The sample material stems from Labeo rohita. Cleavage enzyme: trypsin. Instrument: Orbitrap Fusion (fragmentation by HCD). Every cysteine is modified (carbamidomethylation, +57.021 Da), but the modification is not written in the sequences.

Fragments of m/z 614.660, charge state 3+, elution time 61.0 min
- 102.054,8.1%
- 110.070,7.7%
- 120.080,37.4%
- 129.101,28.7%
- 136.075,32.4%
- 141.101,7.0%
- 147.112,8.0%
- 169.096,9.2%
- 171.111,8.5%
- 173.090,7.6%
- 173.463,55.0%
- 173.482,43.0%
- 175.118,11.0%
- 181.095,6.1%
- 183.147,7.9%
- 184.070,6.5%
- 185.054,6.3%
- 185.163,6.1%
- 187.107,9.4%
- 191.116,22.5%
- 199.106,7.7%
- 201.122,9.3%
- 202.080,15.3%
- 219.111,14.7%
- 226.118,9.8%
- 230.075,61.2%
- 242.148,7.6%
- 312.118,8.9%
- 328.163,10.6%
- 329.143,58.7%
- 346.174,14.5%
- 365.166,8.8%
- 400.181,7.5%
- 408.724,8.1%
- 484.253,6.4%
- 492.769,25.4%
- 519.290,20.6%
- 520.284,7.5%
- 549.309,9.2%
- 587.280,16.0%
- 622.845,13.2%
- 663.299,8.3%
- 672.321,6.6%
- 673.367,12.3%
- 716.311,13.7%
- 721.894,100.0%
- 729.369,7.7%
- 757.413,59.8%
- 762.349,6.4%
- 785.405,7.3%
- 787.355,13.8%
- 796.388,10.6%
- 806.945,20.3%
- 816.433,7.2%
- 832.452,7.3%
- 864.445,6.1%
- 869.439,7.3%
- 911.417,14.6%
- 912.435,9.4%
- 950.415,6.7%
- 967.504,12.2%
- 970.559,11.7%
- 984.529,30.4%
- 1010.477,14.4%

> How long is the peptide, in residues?
Number of residues: 16.

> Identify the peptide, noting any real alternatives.
  NDVAPTFLPAPQYRPR, firm

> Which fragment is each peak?
175.118 -> y1, 408.724 -> y6^2, 984.529 -> y8, 492.769 -> y8^2, 549.309 -> y9^2, 622.845 -> y10^2, 673.367 -> y11^2, 721.894 -> y12^2, 757.413 -> y13^2, 806.945 -> y14^2, 230.075 -> b2, 329.143 -> b3, 400.181 -> b4, 967.504 -> y8-17, 484.253 -> y8-17^2, 312.118 -> b3-17, 202.080 -> a2, 141.101 -> internal AP-28, 169.096 -> internal AP, 171.111 -> internal VA, 181.095 -> internal PT-18, 199.106 -> internal PT, 226.118 -> internal PQ, 328.163 -> internal PTF-18, 346.174 -> internal PTF, 120.080 -> immonium F, 136.075 -> immonium Y